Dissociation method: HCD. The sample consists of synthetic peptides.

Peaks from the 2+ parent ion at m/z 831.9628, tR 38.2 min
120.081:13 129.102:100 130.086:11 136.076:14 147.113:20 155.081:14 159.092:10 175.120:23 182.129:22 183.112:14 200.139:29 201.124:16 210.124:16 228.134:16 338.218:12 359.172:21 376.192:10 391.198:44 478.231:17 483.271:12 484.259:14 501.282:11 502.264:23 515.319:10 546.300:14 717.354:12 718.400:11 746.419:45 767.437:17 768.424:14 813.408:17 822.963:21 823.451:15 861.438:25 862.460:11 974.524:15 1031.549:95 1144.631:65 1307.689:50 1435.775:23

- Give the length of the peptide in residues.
  It contains 16 residues.

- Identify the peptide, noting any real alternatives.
  QVKYLGLDSIAVGGSR (confident)

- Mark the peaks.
  175.120 [y1], 376.192 [y4], 546.300 [y6], 746.419 [y8], 861.438 [y9], 974.524 [y10], 1031.549 [y11], 1144.631 [y12], 1307.689 [y13], 1435.775 [y14], 718.400 [y14^2], 228.134 [b2], 359.172 [y4-NH3], 210.124 [b2-H2O], 338.218 [b3-H2O], 501.282 [b4-H2O], 502.264 [b4-NH3], 200.139 [a2], 822.963 [precursor-H2O^2], 823.451 [precursor-NH3^2], 183.112 [int(SI-H2O)], 201.124 [int(SI)], 136.076 [immonium Y]

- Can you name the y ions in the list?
  y1, y4, y6, y8, y9, y10, y11, y12, y13 and y14.

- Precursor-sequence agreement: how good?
  m/z (calc) = 831.9623; error = +0.6 ppm.

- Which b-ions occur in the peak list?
  b2.